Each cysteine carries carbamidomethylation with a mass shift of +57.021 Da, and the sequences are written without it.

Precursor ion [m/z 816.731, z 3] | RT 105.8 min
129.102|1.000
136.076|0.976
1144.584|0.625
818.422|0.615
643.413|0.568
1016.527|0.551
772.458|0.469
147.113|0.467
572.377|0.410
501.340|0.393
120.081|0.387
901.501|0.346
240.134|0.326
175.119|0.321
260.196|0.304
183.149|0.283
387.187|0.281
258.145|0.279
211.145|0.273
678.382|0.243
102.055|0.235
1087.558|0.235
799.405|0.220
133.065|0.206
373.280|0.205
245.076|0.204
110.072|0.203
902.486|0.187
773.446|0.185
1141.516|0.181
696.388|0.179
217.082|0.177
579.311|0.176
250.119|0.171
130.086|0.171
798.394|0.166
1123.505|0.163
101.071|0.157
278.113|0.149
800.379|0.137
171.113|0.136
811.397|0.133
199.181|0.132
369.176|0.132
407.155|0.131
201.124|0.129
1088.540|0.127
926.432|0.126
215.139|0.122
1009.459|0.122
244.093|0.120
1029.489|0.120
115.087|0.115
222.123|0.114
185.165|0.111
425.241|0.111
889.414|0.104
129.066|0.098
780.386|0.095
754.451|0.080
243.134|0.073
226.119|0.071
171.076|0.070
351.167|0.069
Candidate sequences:
#1 EKEPIVDN(+0.98)TNYGADEEAAGALLK | 0.70
#2 EKEPIVDNTN(+0.98)YGADEEAAGALLK | 0.30
From protein: Spectrin alpha chain, erythrocytic 1 (SPTA1, P02549)
Species: Homo sapiens
Assigned peaks for the leading candidate: 147.11 [y1], 260.20 [y2], 373.28 [y3], 501.34 [y5], 572.38 [y6], 643.41 [y7], 772.46 [y8], 901.50 [y9], 1016.53 [y10], 1087.56 [y11], 1144.58 [y12], 258.15 [b2], 387.19 [b3], 696.39 [b6], 926.43 [b8], 129.10 [y1-18], 130.09 [y1-17], 754.45 [y8-18], 240.13 [b2-18], 369.18 [b3-18], 579.31 [b5-18], 678.38 [b6-18], 102.06 [a1], 101.07 [int(GA-28)], 129.07 [int(GA)], 183.15 [int(PI-28)], 211.15 [int(PI)], 217.08 [int(N(+0.98)T)], 244.09 [int(GAD)], 245.08 [int(DE)], 250.12 [int(NY-28)], 278.11 [int(NY)], 407.16 [int(YGAD)], 425.24 [int(PIVD)], 136.08 [imm Y]

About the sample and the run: Biological source: Homo sapiens. CD34+ peripheral blood cells expanded and differentiated to CFU-E, growth-factor deprived, lysed in RIPA buffer; whole-cell lysate digested, fractionated, label-free LC-MS/MS on Q Exactive; proteomic ruler copy numbers. Conditions of this sample: strain: primary erythroid progenitor (CFU-E) cells; material: whole cell lysate; clinical group: healthy donor; treatment: unstimulated, growth factor deprived; method: label-free LC-MS/MS, Q Exactive. The proteins were cleaved with trypsin. The data were collected using HCD fragmentation.